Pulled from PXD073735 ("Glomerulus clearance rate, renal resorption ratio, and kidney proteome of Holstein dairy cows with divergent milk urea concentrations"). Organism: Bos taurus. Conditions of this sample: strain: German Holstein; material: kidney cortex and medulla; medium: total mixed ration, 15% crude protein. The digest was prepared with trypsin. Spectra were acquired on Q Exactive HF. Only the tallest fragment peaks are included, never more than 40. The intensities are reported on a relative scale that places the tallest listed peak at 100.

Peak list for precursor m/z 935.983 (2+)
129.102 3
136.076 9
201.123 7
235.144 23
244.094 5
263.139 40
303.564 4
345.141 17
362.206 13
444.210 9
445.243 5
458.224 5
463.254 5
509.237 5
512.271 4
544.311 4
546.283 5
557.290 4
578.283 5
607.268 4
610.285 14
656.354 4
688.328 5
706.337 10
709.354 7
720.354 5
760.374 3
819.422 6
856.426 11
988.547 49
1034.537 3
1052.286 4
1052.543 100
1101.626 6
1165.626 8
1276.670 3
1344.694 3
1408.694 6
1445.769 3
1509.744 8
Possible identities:
1. YVVTDQIPVFVTM(ox)SQK - 0.99
Modified residues: oxidation on M13 | Cleavages seen: 11 of 15 | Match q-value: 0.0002 | Protein match: Transmembrane glycoprotein NMB (GPNMB, A0AAA9T0T2) | Taxon: Bos taurus | Neutral mass: 1869.951 Da
Annotation: 129.102 (y_1-H2O), 136.076 (Imm-Y), 201.123 (internal-VT), 235.144 (a_2), 244.094 (internal-DQ), 263.139 (b_2), 345.141 (internal-TDQ), 362.206 (b_3), 444.210 (internal-VTDQ), 445.243 (b_4-H2O), 458.224 (internal-TDQI), 463.254 (b_4), 509.237 (y_4), 544.311 (internal-PVFVT), 546.283 (y_5-CH4SO), 578.283 (b_5), 610.285 (y_5), 688.328 (b_6-H2O), 706.337 (b_6), 709.354 (y_6), 819.422 (b_7), 856.426 (y_7), 988.547 (y_9-CH4SO), 1034.537 (y_9-H2O), 1052.543 (y_9), 1101.626 (y_10-CH4SO), 1165.626 (y_10), 1276.670 (y_11-NH3), 1445.769 (y_13-CH4SO), 1509.744 (b_13)